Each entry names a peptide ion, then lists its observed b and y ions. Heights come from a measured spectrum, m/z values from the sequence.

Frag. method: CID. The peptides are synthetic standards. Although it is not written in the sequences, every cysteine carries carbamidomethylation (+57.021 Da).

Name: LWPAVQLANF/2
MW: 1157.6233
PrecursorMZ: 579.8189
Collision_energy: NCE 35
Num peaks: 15
166.086 4 y1
280.129 15 y2
300.171 14 b2
351.166 10 y3
397.223 12 b3
464.250 42 y4
468.261 7 b4
567.329 100 b5
592.309 78 y5
691.377 7 y6
695.388 40 b6
808.472 15 b7
859.467 21 y8
879.509 18 b8
993.552 12 b9

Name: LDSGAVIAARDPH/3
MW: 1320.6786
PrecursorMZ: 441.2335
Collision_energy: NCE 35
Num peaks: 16
156.077 5 y1
184.582 1 y3 2+
229.118 31 b2
253.130 100 y2
316.150 5 b3
333.670 1 y6 2+
390.212 6 y7 2+
475.264 10 y9 2+
477.772 1 b10 2+
503.775 11 y10 2+
535.285 93 b11 2+
543.277 6 b6
547.291 100 y11 2+
604.805 36 y12 2+
656.361 2 b7
727.398 1 b8

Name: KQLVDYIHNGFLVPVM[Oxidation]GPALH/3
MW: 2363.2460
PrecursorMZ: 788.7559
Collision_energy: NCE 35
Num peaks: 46
257.161 1 b2
269.161 2 y2
340.198 1 y3
370.245 1 b3
419.218 10 y8 2+
437.251 2 y4
469.313 5 b4
494.272 2 y5
499.277 5 b8 2+
525.294 2 y10 2+
556.298 6 b9 2+
584.340 10 b5
598.828 2 y11 2+
627.339 2 y12 2+
641.308 12 y6
658.343 24 b11 2+
684.361 3 y13 2+
714.885 39 b12 2+
740.376 5 y7
747.404 6 b6
752.890 12 y14 2+
764.420 84 b13 2+
809.432 2 y15 2+
812.946 2 b14 2+
837.429 100 y8
860.488 7 b7
862.480 12 b15 2+
890.964 9 y16 2+
936.497 24 y9
948.477 4 y17 2+
964.509 4 b17 2+
997.547 12 b8
1013.035 2 b18 2+
1048.553 7 b19 2+
1049.581 15 y10
1054.553 10 y19 2+
1105.096 28 b20 2+
1111.589 2 b9
1118.583 32 y20 2+
1168.611 1 b10
1196.650 2 y11
1253.671 4 y12
1315.679 1 b11
1367.714 2 y13
1428.763 1 b12
1527.832 5 b13

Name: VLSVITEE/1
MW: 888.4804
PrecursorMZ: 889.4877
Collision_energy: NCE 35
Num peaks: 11
277.103 4 y2
300.192 6 b3
378.151 9 y3
399.260 31 b4
491.235 27 y4
512.344 100 b5
590.303 12 y5
613.392 19 b6
677.335 21 y6
742.435 64 b7
790.419 1 y7

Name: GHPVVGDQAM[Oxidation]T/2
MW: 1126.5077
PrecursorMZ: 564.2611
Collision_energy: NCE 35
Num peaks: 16
195.088 3 b2
267.101 4 y2
338.138 4 y3
391.209 10 b4
431.214 1 b9 2+
466.197 8 y4
490.277 25 b5
504.732 100 b10 2+
547.299 32 b6
581.224 3 y5
638.245 5 y6
662.326 3 b7
737.313 10 y7
790.384 7 b8
861.421 15 b9
933.435 8 y9

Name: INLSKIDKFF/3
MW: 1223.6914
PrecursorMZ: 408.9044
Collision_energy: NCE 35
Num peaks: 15
166.086 10 y1
228.134 23 b2
278.642 3 y4 2+
313.155 12 y2
335.184 18 y5 2+
341.218 5 b3
392.732 3 b7 2+
399.231 38 y6 2+
441.250 2 y3
442.747 19 y7 2+
456.779 4 b8 2+
499.289 100 y8 2+
530.313 10 b9 2+
556.345 84 b5
669.429 4 b6

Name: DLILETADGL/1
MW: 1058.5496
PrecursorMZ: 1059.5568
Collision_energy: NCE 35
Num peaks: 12
342.202 6 b3
455.286 9 b4
476.235 12 y5
584.329 36 b5
605.278 17 y6
685.377 43 b6
718.362 36 y7
756.414 63 b7
831.446 11 y8
871.441 100 b8
928.462 97 b9
944.530 1 y9